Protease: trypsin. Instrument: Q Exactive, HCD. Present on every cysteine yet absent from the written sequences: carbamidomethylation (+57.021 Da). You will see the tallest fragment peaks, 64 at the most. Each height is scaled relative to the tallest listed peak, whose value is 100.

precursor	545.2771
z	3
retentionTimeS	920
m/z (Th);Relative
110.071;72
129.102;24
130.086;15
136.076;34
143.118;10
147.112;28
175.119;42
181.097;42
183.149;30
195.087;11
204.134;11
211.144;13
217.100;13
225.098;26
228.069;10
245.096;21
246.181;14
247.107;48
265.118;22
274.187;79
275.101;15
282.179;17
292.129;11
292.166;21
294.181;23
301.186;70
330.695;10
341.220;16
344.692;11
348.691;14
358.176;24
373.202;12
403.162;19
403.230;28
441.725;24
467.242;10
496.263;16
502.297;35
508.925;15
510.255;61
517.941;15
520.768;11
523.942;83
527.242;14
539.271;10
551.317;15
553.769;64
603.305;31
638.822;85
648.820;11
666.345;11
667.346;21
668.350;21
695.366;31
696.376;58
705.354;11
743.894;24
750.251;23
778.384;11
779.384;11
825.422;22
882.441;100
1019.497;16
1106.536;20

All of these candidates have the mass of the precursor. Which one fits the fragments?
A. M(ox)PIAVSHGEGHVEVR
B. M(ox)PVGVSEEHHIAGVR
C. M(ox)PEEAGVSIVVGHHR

Candidate A. The b and y ions that match come to 19 for A, 5 for B and 5 for C.

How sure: firm
Marked peaks: 110.071 = H immonium | 175.119 = y1 | 181.097 = b2-CH4SO | 183.149 = internal PI-CO | 195.087 = internal HG | 211.144 = internal PI | 217.100 = a2 | 225.098 = internal SH | 245.096 = b2 | 274.187 = y2 | 282.179 = internal PIA | 294.181 = b3-CH4SO | 348.691 = y6^2 | 358.176 = b3 | 403.230 = y3 | 441.725 = y8^2 | 496.263 = y14^3 | 502.297 = y4 | 510.255 = y9^2 | 523.942 = precursor-CH4SO^3 | 539.271 = precursor-H2O^3 | 551.317 = b6-CH4SO | 553.769 = y10^2 | 603.305 = y11^2 | 638.822 = y12^2 | 695.366 = y13^2 | 696.376 = y6 | 743.894 = y14^2 | 825.422 = y7 | 882.441 = y8 | 1019.497 = y9 | 1106.536 = y10